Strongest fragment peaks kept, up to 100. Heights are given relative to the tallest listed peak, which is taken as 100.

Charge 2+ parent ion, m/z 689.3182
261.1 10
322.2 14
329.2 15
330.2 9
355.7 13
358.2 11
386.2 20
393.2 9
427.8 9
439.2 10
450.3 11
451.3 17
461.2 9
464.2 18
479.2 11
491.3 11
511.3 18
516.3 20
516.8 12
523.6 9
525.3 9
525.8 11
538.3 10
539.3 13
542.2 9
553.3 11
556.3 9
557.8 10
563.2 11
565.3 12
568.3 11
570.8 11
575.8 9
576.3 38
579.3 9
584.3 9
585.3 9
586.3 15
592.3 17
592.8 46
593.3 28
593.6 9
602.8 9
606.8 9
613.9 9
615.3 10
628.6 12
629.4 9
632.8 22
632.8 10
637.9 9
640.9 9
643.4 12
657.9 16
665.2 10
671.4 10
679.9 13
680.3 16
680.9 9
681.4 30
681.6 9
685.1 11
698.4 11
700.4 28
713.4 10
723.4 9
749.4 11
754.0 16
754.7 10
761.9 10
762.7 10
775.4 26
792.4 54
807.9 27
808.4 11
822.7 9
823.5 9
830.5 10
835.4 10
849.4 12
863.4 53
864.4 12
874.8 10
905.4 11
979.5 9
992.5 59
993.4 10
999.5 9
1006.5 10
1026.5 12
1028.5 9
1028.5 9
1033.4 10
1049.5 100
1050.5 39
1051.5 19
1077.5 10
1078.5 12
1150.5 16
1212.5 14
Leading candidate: ADYNKSLAEGYF 0.99
Modifications: none | Chemical formula: C63H88N14O21 | Calculated mass: 1376.6248 Da | Matched intensity: 33% | Protein match: Glutathione S-transferase LANCL1 (LANCL1, O43813) | Taxon: Homo sapiens | Precursor neutral mass: 1376.622 Da
Peak identities: y2 at 329.2; y3 at 386.2; y5 at 586.3; y9 at 1028.5; b4 at 464.2; b5 at 592.3; b7 at 792.4; b8 at 863.4; b9 at 992.5; b10 at 1049.5; b11 at 1212.5; y5-H2O at 568.3; b7-NH3 at 775.4; a3 at 322.2; precursor-H2O++ at 680.3; b8 isotope at 864.4; b9 isotope at 993.4; b10 isotope at 1050.5

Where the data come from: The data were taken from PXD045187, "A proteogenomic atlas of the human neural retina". The sample is from Homo sapiens. Sample conditions: material: neural retina; clinical group: healthy (no visual impairment). Enzymatic digestion was performed using chymotrypsin. Source instrument: timsTOF Pro 2. Fragment masses are of low resolution, good to about 0.5 m/z.